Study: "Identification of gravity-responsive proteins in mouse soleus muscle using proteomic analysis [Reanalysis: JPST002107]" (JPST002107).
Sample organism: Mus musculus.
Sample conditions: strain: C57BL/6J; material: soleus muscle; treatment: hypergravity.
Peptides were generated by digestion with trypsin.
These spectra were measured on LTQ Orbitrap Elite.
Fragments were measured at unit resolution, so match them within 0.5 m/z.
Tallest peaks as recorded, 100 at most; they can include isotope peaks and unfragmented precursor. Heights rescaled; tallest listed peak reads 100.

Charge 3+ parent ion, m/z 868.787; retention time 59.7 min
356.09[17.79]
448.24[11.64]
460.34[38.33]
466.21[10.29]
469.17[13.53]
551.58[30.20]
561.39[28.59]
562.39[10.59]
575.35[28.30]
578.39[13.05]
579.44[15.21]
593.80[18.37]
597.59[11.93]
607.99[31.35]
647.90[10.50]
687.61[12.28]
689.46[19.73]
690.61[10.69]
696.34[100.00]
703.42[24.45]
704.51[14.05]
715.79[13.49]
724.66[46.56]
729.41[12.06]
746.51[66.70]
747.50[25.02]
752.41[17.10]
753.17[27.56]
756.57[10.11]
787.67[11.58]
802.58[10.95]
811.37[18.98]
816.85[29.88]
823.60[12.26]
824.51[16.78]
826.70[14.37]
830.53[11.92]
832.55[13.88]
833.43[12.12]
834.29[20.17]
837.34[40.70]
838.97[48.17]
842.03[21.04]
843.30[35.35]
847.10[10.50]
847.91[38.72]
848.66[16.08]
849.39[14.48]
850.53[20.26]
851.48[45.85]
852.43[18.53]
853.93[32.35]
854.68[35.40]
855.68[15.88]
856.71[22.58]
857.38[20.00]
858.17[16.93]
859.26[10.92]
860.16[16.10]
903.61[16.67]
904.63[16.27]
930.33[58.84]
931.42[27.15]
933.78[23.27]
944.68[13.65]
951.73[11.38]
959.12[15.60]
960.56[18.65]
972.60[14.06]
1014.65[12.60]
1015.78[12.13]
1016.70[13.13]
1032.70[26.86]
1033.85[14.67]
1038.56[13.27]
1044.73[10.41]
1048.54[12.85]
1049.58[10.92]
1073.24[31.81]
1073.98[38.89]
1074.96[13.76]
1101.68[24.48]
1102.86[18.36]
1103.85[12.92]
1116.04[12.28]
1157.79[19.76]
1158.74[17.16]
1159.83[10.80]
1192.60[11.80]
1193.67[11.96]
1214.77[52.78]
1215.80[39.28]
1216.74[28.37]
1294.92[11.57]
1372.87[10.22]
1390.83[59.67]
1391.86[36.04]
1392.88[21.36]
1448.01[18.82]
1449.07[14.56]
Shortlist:
1) RYAGLK[Carbamidomethyl]PEELPTC[Carbamidomethyl]ESLKDTIAR, leaning, 70%
2) [Carbamidomethyl]-RYAGLKPEELPTC[Carbamidomethyl]ESLKDTIAR, doubtful, 15%
Ion assignments for the first candidate:
m/z 448.24: b(4)
m/z 460.34: y(4)
m/z 551.58: b(9)^2+
m/z 561.39: b(5)
m/z 562.39: b(5) iso1
m/z 575.35: y(5)
m/z 607.99: b(10)^2+
m/z 696.34: y(12)^2+
m/z 703.42: y(6)
m/z 704.51: y(6) iso1
m/z 746.51: b(6)
m/z 747.50: b(6) iso1
m/z 752.41: y(13)^2+
m/z 851.48: b(14)^2+
m/z 903.61: y(8)
m/z 930.33: y(16)^2+
m/z 951.73: b(16)^2+
m/z 972.60: b(8)
m/z 1014.65: y(9)-18
m/z 1032.70: y(9)
m/z 1033.85: y(9) iso1
m/z 1073.24: b(18)^2+
m/z 1101.68: b(9)
m/z 1102.86: b(9) iso1
m/z 1192.60: y(10)
m/z 1214.77: b(10)
m/z 1390.83: y(12)
m/z 1391.86: y(12) iso1